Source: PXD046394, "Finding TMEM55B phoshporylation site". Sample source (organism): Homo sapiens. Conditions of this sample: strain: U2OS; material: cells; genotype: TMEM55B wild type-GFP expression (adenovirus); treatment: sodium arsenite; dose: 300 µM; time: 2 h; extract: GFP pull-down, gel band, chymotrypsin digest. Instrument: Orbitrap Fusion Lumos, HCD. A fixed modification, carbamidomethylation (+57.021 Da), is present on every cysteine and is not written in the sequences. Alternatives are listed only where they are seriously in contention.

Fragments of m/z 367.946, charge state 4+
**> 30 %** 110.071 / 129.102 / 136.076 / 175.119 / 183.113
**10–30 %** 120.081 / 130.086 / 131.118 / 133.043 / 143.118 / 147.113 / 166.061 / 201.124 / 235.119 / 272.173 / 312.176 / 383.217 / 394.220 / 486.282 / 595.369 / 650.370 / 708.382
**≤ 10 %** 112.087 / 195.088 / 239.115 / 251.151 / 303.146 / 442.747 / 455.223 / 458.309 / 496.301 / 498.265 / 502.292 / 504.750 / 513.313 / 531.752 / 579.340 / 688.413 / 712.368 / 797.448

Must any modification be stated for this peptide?
No modifications to list.

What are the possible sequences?
VEVEQPHHQLPR [very strong, 99%]

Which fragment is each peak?
110.071 imm H
112.087 imm R-NH3
175.119 y1
201.124 a2
272.173 y2
394.220 y6++
442.747 y7++
498.265 y8-NH3++
513.313 y4
650.370 y5

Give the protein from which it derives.
Zinc finger CCHC domain-containing protein 14 (ZCCHC14, Q8WYQ9), residues 401 to 412.

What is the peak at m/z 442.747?
m/z 442.747 is labelled y7++, which refers to the last 7 residues (PHHQLPR), charge 2+.

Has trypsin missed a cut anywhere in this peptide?
No missed cleavages.